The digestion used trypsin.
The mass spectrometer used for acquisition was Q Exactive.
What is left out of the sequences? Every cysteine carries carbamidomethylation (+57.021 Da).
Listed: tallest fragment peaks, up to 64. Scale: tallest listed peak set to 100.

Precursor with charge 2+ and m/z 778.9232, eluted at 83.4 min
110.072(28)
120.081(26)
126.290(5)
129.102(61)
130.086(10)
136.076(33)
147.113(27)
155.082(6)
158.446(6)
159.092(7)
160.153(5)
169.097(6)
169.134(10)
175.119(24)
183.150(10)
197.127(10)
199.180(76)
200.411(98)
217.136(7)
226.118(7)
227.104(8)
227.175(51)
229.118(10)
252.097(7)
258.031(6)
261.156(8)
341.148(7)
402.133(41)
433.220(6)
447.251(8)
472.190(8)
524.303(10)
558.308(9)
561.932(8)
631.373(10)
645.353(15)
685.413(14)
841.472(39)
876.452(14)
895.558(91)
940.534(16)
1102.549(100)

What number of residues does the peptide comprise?
Number of residues: 14.

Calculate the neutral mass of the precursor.
Neutral mass: 1555.832 Da; formula: (m/z − 1.00728) × 2.

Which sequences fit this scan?
LLLDPENMLASVNK (0.99)

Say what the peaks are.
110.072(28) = ?
120.081(26) = ?
126.290(5) = ?
129.102(61) = y_1-H2O
130.086(10) = y_1-NH3
136.076(33) = ?
147.113(27) = y_1
155.082(6) = ?
158.446(6) = ?
159.092(7) = ?
160.153(5) = ?
169.097(6) = ?
169.134(10) = ?
175.119(24) = ?
183.150(10) = ?
197.127(10) = ?
199.180(76) = a_2
200.411(98) = ?
217.136(7) = ?
226.118(7) = ?
227.104(8) = ?
227.175(51) = b_2
229.118(10) = ?
252.097(7) = ?
258.031(6) = ?
261.156(8) = y_2
341.148(7) = ?
402.133(41) = ?
433.220(6) = ?
447.251(8) = y_4
472.190(8) = ?
524.303(10) = ?
558.308(9) = ?
561.932(8) = ?
631.373(10) = y_6
645.353(15) = ?
685.413(14) = ?
841.472(39) = ?
876.452(14) = y_8
895.558(91) = ?
940.534(16) = ?
1102.549(100) = y_10
Likely co-fragmented peptide: KVGSSVSPVVELTENNGLYTLK (3+), giving y_4 = 524.30 | b_7 = 645.35 | b_9 = 841.47 | b_10 = 940.53